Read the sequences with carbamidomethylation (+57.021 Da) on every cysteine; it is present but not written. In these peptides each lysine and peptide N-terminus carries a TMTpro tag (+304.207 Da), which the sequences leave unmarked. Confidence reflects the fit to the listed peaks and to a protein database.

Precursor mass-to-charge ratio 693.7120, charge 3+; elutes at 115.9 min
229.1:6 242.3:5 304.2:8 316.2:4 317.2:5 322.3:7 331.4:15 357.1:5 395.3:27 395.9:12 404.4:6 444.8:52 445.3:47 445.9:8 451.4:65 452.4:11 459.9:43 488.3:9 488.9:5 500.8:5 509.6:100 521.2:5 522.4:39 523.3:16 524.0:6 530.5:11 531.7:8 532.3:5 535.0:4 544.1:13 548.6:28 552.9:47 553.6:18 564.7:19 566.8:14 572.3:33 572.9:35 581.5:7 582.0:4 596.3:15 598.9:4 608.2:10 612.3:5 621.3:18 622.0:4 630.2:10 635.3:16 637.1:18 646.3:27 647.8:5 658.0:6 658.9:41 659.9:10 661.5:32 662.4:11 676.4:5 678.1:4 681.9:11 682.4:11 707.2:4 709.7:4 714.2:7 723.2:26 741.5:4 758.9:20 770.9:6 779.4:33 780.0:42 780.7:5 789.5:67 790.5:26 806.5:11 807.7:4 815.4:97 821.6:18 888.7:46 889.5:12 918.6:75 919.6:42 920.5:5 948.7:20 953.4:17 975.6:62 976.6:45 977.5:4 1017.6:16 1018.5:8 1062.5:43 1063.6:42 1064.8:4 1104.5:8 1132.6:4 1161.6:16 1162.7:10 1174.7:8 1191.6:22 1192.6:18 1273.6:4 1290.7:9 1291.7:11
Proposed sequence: VGSIQVESGPWLAFER
Estimated confidence: 99%
Modifications: only the fixed ones
Calculated monoisotopic mass: 2078.1121 Da
Precursor error: +1.0 ppm
Cleavages seen: 14 of 15
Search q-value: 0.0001
Source protein: Beta-crystallin B3 (Crybb3, Q9JJU9)
Location: 56-71
Species: Mus musculus
Observed mass: 2078.114 Da
Residues the ladder does not order: G2-S3
Interpreted peaks: y2 at 304.2, b1 at 404.4, y3 at 451.4, y3 isotope at 452.4, y7^2+ at 459.9, y8^2+ at 488.3, y4 at 522.4, y4 isotope at 523.3, b8-H2O^2+ at 544.1, b3 at 548.6, b8^2+ at 552.9, b9-H2O^2+ at 572.3, b9^2+ at 581.5, y10^2+ at 596.3, b10^2+ at 630.2, y5 at 635.3, y11-H2O^2+ at 637.1, y11^2+ at 646.3, b4 at 661.5, b4 isotope at 662.4, b11^2+ at 723.2, b12^2+ at 779.4, b5 at 789.5, b5 isotope at 790.5, b13^2+ at 815.4, y6 at 821.6, b6 or b14^2+ at 888.7, y7 at 918.6, y7 isotope at 919.6, b15^2+ at 953.4, y8 at 975.6, y8 isotope at 976.6, b7 at 1017.6, b7 isotope at 1018.5, y9 at 1062.5, b8 at 1104.5, b9 at 1161.6, b9 isotope at 1162.7, y10 at 1191.6, y10 isotope at 1192.6, y11 at 1290.7

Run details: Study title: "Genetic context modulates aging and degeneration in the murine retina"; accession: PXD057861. The sample derives from Mus musculus. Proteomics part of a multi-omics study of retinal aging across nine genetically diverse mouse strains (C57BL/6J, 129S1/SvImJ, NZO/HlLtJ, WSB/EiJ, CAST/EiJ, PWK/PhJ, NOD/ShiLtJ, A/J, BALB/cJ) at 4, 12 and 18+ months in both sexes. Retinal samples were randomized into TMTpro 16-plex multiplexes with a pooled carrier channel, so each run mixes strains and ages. The sample: material: retina; mixed conditions: nine mouse strains at 4, 12 and 18 months, both sexes, plus pooled carrier channel. enzyme=trypsin. Instrument and fragmentation method: Orbitrap Eclipse, CID. Low-resolution MS/MS; allow 0.5 m/z on fragment masses.